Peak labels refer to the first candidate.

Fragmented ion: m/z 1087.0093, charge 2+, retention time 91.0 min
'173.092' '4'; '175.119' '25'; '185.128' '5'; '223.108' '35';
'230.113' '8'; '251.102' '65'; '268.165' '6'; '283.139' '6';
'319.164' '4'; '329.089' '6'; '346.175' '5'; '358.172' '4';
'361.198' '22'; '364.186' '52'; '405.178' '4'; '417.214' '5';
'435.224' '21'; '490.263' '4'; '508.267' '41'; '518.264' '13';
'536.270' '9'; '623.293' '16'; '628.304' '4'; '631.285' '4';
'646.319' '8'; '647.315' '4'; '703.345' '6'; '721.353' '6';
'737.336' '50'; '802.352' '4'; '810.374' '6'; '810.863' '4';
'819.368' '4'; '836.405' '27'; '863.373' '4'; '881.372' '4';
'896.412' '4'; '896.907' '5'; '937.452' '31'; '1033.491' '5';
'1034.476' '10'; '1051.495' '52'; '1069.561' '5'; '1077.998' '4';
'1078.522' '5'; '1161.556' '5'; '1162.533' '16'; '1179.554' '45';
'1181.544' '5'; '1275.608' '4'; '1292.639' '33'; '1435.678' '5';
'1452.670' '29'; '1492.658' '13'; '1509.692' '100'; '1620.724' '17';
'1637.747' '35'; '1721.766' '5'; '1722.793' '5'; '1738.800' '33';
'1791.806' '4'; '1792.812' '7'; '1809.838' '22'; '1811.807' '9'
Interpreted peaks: {"1509.692": "y12", "251.102": "b2", "1051.495": "y8", "364.186": "b3", "737.336": "y5", "1179.554": "y9", "508.267": "y3", "1637.747": "y13", "223.108": "a2", "1738.800": "y14", "1292.639": "y10", "937.452": "y7", "1452.670": "y11", "836.405": "y6", "175.119": "y1", "1809.838": "y15", "361.198": "y2", "435.224": "b4", "1620.724": "y13-NH3", "623.293": "y4", "1162.533": "y9-NH3", "518.264": "b5-H2O", "1492.658": "y12-NH3", "1034.476": "y8-NH3", "536.270": "b5", "230.113": "TQ internal", "646.319": "b6-H2O", "1792.812": "y15-NH3", "721.353": "b7", "810.374": "y13-H2O^2+", "703.345": "b7-H2O", "346.175": "b3-H2O", "185.128": "IA internal", "1033.491": "y8-H2O", "1721.766": "y14-NH3", "896.907": "y15-NH3^2+", "417.214": "b4-H2O", "863.373": "b8-H2O", "1275.608": "y10-NH3", "358.172": "ATQG internal", "173.092": "AT internal", "1077.998": "prec-H2O^2+", "896.412": "y15-H2O^2+", "810.863": "y13-NH3^2+"}
Hits:
  SYIATQGC[Carbamidomethyl]LQNTVNDFWR	almost certain
Molecular formula: C95H141N27O30S
Calculated mass: 2172.0058 Da
Precursor error: -0.8 ppm
Matched intensity: 91%
Bond coverage: 16 of 17
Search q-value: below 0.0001
Protein match: Tyrosine-protein phosphatase non-receptor type 11 (Ptpn11, P35235)
Residues: 326-343
Organism: Mus musculus
Neutral mass: 2172.004 Da
Residues the ladder does not order: S1-Y2

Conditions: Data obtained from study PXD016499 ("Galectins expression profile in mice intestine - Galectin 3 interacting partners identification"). organism=Mus musculus. Sample details: strain: C57BL/6; material: jejunum enterocytes. Digestion was done with trypsin. Fragmented using HCD.